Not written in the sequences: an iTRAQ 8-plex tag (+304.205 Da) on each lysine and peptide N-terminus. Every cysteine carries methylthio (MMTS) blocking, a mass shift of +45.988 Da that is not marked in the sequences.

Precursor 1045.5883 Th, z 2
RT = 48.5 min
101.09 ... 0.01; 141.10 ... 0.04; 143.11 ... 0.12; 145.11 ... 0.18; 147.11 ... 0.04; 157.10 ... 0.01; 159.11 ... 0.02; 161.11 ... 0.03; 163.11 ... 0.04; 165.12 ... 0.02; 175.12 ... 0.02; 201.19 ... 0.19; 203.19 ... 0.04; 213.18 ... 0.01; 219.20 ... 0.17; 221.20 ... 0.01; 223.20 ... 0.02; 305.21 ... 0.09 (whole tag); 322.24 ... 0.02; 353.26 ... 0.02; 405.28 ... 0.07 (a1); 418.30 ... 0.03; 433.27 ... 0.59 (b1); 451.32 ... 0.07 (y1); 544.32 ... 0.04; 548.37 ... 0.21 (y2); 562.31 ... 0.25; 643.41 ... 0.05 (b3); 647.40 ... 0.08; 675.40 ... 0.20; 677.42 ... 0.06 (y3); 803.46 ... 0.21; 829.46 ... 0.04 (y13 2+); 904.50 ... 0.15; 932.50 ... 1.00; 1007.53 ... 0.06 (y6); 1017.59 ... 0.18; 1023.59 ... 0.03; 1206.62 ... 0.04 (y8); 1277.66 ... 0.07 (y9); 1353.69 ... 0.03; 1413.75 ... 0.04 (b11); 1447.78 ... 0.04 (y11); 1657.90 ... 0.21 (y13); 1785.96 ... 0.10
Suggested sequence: QPLGIAAQSQDEPK 99%
Molecular formula: C77[13C]14H152N24[15N]2O29
Calculated monoisotopic mass: 2089.1629 Da
Precursor mass error: -0.4 ppm
Backbone bonds with an ion: 8 of 13
Residues whose order the peaks leave open: P2-L3, G4-I5, A7-Q8, S9-D11

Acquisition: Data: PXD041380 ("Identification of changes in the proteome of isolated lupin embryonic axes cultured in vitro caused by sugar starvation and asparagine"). The study's record names Lupinus albus and Lupinus mutabilis. Recorded for this sample: material: embryonic axes; time: 96 h in vitro culture; medium: Heller medium. Protease: trypsin. MS/MS acquired on Q Exactive.